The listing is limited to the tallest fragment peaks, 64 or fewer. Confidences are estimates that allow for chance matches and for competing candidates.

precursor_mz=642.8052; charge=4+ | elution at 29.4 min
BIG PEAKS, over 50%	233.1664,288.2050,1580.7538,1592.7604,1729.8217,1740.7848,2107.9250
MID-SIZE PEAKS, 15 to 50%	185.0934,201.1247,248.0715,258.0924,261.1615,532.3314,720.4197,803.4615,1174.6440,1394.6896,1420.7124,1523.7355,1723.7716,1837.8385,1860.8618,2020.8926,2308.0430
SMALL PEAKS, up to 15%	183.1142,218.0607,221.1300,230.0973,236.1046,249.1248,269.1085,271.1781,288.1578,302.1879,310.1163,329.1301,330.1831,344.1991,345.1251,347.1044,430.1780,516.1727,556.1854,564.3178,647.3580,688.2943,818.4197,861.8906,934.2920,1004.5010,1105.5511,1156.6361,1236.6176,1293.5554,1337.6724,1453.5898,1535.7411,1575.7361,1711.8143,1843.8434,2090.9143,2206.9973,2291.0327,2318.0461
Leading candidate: LFTVSC[+57.0215]MHGDMDQKDRDLIMR (prob. 0.85)
Modified residues: carbamidomethylation on C6 | Chemical formula: C106H174N32O34S4 | Monoisotopic mass: 2567.1753 Da | Matched intensity: 55% | Bond coverage: 13 of 20 | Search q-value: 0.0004 | Species: Plasmodium falciparum | Neutral mass: 2567.192 Da | Order not shown by the fragments: L1-F2, M11-D12, Q13-D15, L18-R21
Ions assigned:
* 532.3314 = y4
* 647.3580 = y5
* 803.4615 = y6
* 1174.6440 = y9
* 1420.7124 = y11
* 1535.7411 = y12
* 1592.7604 = y13
* 1729.8217 = y14
* 1860.8618 = y15
* 2020.8926 = y16
* 2107.9250 = y17
* 2206.9973 = y18
* 2308.0430 = y19
* 261.1615 = b2
* 1156.6361 = y9-H2O
* 1575.7361 = y13-NH3
* 1711.8143 = y14-H2O
* 1843.8434 = y15-NH3
* 2090.9143 = y17-NH3
* 2291.0327 = y19-NH3
* 344.1991 = b3-H2O
* 233.1664 = a2
* 183.1142 = internal-TV-H2O
* 201.1247 = internal-TV
* 221.1300 = internal-FT-CO
* 248.0715 = internal-SC[+57.0215]
* 249.1248 = internal-FT
* 269.1085 = internal-MH
* 288.1578 = internal-TVS
* 310.1163 = internal-HGD
* 516.1727 = internal-SC[+57.0215]MH
Likely interfering peptide: SPC[+57.0215]GEGTNTWDRFELR/3 at m/z 642.30, with b2 185.0934, y2 288.2050, b3 345.1251, y4 564.3178, y5 720.4197, y9 1236.6176, y10 1337.6724, y11 1394.6896, y12 1523.7355, y13 1580.7538, y14 1740.7848, y15 1837.8385

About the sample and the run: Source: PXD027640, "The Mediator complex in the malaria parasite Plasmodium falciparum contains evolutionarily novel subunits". Material from Plasmodium falciparum 3D7 was analysed. Conditions of this sample: strain: 3D7; genotype: PfMed31 HA-tagged; treatment: bait: PfMed31-HA. The peptides result from digestion with trypsin. Measured on Q Exactive.